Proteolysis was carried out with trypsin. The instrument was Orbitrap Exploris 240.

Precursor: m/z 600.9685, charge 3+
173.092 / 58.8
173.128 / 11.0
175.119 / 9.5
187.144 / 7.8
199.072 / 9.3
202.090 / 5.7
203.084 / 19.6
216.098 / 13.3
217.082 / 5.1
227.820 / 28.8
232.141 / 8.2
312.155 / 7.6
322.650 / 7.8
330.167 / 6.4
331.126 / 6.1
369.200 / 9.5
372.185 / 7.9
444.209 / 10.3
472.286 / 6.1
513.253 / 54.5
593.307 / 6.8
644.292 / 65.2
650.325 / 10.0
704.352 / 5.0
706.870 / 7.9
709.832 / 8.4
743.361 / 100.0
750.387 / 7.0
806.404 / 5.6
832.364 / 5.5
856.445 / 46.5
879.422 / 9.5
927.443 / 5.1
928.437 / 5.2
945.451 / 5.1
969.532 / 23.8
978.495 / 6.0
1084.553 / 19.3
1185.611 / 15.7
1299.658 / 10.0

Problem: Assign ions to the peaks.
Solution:
b2: 173.092
y1: 175.119
int ES-H2O: 199.072
int NT: 216.098
int ES: 217.082
y2: 232.141
int ESL-H2O: 312.155
y6^2: 322.650
int ESL: 330.167
int NTD: 331.126
y3: 369.200
y7^2: 372.185
int ESLN: 444.209
y5: 513.253
y11^2: 593.307
y6: 644.292
y12^2: 650.325
y13^2: 706.870
y7: 743.361
y14^2: 750.387
y15-NH3^2: 806.404
b8: 832.364
y8: 856.445
b9-H2O: 927.443
b9-NH3: 928.437
b9: 945.451
y9: 969.532
y10: 1084.553
y11: 1185.611
y12: 1299.658

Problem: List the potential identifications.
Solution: TAESLNTDLIVMGSHGR
How sure: 99%

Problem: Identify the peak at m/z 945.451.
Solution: m/z 945.451 is due to b9, that is, the first 9 residues (TAESLNTDL), charge 1+.